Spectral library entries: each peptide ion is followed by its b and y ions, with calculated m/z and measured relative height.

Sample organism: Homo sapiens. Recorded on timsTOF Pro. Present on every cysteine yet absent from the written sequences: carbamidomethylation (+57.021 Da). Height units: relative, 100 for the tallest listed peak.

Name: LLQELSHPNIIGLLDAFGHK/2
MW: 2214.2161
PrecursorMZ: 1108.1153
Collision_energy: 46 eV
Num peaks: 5
341.193 63 y3
484.277 90 b4
559.299 100 y5
597.361 49 b5
1183.683 37 y11

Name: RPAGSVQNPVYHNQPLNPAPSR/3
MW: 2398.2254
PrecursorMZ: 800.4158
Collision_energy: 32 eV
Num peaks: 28
359.204 97 y3
405.714 40 b8++
430.241 57 y4
454.241 40 b9++
503.775 84 b10++
527.294 100 y5
568.320 12 b6
585.307 59 b11++
615.821 38 y11++
641.337 63 y6
653.836 30 b12++
696.379 11 b7
697.352 88 y12++
710.858 64 b13++
774.887 23 b14++
795.413 27 y14++
810.422 66 b8
851.473 83 y8
852.434 64 y15++
936.977 38 b17++
979.532 32 y9
1006.543 10 b10
1021.022 42 b19++
1093.575 10 y10
1122.069 60 y21++
1169.606 19 b11
1393.697 11 y12
1548.767 31 b14

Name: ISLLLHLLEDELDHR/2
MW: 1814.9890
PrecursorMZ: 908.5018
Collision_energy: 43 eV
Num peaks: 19
312.178 100 y2
314.207 46 b3
427.205 37 y3
427.292 57 b4
540.289 29 y4
540.376 27 b5
669.331 34 y5
677.434 37 b6
784.358 14 y6
790.519 86 b7
903.603 7 b8
913.401 42 y7
1026.485 49 y8
1032.645 23 b9
1139.569 39 y9
1147.672 6 b10
1276.628 19 y10
1389.712 22 y11
1504.826 6 b13

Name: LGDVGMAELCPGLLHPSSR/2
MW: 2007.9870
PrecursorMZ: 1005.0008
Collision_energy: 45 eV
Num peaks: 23
286.140 32 b3
349.183 36 y3
385.208 39 b4
442.230 20 b5
446.236 100 y4
573.270 31 b6
583.295 62 y5
644.307 21 b7
696.379 27 y6
773.350 25 b8
809.463 10 y7
866.484 4 y8
886.434 16 b9
963.537 58 y9
1046.464 32 b10
1123.568 20 y10
1200.539 18 b12
1236.652 29 y11
1313.623 9 b13
1365.694 4 y12
1426.707 23 b14
1436.731 4 y13
1563.766 17 b15

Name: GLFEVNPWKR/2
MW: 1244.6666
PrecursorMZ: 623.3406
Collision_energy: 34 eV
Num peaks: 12
303.214 9 y2
318.181 27 b3
447.224 21 b4
489.293 23 y3
546.292 22 b5
586.346 46 y4
660.335 5 b6
700.389 100 y5
757.388 5 b7
799.457 64 y6
928.500 44 y7
1075.568 9 y8

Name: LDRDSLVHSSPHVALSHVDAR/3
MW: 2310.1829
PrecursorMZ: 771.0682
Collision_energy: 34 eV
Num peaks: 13
246.156 100 y2
484.270 71 y9++
587.278 61 b5
597.310 91 y5
672.836 84 b12++
684.342 48 y6
756.887 49 y14++
797.426 61 y7
936.490 14 b8
967.532 41 y9
1033.524 41 b19++
1069.043 67 b20++
1110.554 14 b10

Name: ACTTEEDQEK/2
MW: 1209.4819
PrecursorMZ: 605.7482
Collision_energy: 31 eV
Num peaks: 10
232.075 31 b2
276.155 20 y2
333.123 14 b3
404.214 28 y3
519.241 17 y4
563.213 26 b5
648.284 34 y5
777.326 46 y6
878.374 52 y7
979.421 100 y8

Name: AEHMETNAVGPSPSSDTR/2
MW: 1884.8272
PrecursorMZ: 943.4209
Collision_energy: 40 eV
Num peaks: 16
276.167 100 y2
338.146 82 b3
469.186 76 b4
565.258 74 y5
598.229 62 b5
662.310 15 y6
699.277 39 b6
813.320 18 b7
846.395 50 y8
884.357 36 b8
903.417 20 y9
983.425 64 b9
1002.485 68 y10
1040.447 15 b10
1073.522 67 y11
1417.655 48 y14

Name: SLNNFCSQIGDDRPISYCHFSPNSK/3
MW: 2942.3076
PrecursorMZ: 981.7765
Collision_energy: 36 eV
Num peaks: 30
315.166 37 b3
429.209 19 b4
532.273 46 y5
576.278 40 b5
679.341 10 y6
718.835 23 y12++
736.308 42 b6
754.333 21 b13++
796.886 24 y13++
816.400 8 y7
823.340 20 b7
854.399 35 y14++
911.912 46 y15++
940.423 41 y16++
951.399 36 b8
976.431 100 y8
984.449 74 b17++
996.965 19 y17++
1060.995 31 y18++
1064.465 8 b18++
1064.483 16 b9
1104.511 33 y19++
1132.994 8 b19++
1139.494 31 y9
1184.526 54 y20++
1206.528 38 b20++
1250.044 21 b21++
1258.060 10 y21++
1298.571 45 b22++
1315.082 19 y22++